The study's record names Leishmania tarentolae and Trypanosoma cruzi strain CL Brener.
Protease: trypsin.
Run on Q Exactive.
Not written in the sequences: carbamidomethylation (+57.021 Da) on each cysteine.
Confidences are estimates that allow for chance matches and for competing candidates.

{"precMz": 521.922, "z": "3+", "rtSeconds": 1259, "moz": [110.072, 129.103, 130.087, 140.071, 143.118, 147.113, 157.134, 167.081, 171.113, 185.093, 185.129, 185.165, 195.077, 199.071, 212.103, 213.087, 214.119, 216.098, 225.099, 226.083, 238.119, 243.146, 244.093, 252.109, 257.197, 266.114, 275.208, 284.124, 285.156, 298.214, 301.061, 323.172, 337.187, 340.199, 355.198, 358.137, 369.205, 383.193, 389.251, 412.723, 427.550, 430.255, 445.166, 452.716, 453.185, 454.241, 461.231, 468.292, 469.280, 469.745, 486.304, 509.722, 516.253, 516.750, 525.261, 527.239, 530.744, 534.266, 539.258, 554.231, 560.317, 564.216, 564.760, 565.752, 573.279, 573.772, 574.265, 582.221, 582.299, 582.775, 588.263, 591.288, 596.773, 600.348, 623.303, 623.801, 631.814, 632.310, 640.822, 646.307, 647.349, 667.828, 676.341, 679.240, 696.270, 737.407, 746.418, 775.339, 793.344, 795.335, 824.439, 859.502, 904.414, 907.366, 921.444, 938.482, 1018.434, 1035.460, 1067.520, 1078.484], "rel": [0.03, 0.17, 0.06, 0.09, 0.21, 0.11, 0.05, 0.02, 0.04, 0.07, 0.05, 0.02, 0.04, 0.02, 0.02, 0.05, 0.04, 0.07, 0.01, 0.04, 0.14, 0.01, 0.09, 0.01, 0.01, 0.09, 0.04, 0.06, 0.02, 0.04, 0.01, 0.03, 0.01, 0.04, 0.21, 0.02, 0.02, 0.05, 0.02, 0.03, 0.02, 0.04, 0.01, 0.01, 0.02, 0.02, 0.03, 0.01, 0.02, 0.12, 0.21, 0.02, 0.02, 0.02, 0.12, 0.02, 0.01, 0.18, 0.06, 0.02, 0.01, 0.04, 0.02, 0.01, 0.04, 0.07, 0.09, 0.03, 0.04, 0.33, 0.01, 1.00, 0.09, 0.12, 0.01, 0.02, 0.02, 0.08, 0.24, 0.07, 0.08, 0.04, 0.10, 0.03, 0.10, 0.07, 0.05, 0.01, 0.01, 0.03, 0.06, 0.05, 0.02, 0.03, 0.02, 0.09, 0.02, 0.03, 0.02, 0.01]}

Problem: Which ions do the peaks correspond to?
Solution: 147.113: y(1) +K, 275.208: y(2) +K, 389.251: y(3) +N, 486.304: y(4) +P, 600.348: y(5) +N, 737.407: y(6) +H, 369.205: y(6)^2, 824.439: y(7) +S, 412.723: y(7)^2, 938.482: y(8) +N, 469.745: y(8)^2, 1067.520: y(9) +E, 534.266: y(9)^2, 591.288: y(10)^2 +N, 640.822: y(11)^2 +V, 427.550: y(11)^3, 676.341: y(12)^2 +A, 213.087: b(2) +[Gln->pyro-Glu]-QT, 284.124: b(3) +A, 383.193: b(4) +V, 588.263: b(11)^2, 129.103: y(1)-H2O, 130.087: y(1)-NH3, 257.197: y(2)-H2O, 468.292: y(4)-H2O, 469.280: y(4)-NH3, 461.231: y(8)-NH3^2, 525.261: y(9)-H2O^2, 582.775: y(10)-NH3^2, 631.814: y(11)-H2O^2, 632.310: y(11)-NH3^2, 667.828: y(12)-NH3^2, 195.077: b(2)-H2O, 266.114: b(3)-H2O, 185.093: a(2), 355.198: a(4), 516.253: precursor-NH3^3, 143.118: int(AV-CO), 171.113: int(AV), 212.103: int(NP), 214.119: int(VN), 216.098: int(NE-CO), 225.099: int(SH), 226.083: int(NE-H2O), 243.146: int(NK), 244.093: int(NE), 252.109: int(HN), 285.156: int(AVN), 340.199: int(PNK), 358.137: int(NEN), 445.166: int(NENS), 453.185: int(NSHN), 454.241: int(NPNK), 110.072: imm. H

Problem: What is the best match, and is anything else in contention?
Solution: [Gln->pyro-Glu]-QTAVNENSHNPNKK (99%)